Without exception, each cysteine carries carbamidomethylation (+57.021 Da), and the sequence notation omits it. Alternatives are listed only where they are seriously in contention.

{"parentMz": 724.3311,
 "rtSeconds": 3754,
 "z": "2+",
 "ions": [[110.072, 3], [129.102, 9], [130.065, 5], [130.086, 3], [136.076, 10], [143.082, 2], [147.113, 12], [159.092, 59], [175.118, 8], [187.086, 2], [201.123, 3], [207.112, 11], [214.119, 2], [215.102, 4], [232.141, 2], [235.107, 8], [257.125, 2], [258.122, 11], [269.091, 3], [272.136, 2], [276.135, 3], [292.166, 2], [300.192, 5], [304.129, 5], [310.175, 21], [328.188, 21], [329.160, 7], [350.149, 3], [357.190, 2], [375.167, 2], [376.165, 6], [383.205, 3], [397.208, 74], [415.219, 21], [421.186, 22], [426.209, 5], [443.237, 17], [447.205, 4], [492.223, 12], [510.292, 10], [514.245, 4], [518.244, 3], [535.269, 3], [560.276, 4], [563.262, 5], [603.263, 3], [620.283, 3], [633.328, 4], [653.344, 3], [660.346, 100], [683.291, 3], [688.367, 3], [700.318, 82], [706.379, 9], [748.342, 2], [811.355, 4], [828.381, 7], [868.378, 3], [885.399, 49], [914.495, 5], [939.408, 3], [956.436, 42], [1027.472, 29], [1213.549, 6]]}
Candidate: AYWAAGQPCPGGGR
Estimated confidence: 0.99
Modifications: only the fixed ones; Molecular formula: C63H90N20O18S; Precursor error: +1.0 ppm; Intensity explained: 55%; Bond coverage: 10 of 13; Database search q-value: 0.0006; From protein: Bone marrow proteoglycan (Prg2, Q61878); Position in protein: 184-197; Residues whose order the peaks leave open: A1-Y2, P10-G12
Assigned peaks:
175.118 y1
232.141 y2
443.237 y5
603.263 y6
700.318 y7
828.381 y8
885.399 y9
956.436 y10
1027.472 y11
514.245 y11^2
1213.549 y12
235.107 b2
421.186 b3
492.223 b4
563.262 b5
620.283 b6
748.342 b7
272.136 y3-NH3
329.160 y4-NH3
426.209 y5-NH3
683.291 y7-NH3
811.355 y8-NH3
868.378 y9-NH3
939.408 y10-NH3
207.112 a2
535.269 a5
143.082 internal AA
257.125 internal AGQ
258.122 internal WA
350.149 internal YW
136.076 immonium Y
159.092 immonium W

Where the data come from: Sample species: Mus musculus. Sample details: genotype: wild type; material: spleen; extract: integral membrane fraction (carbonate-extracted); time: adult. Protease for the digest: trypsin.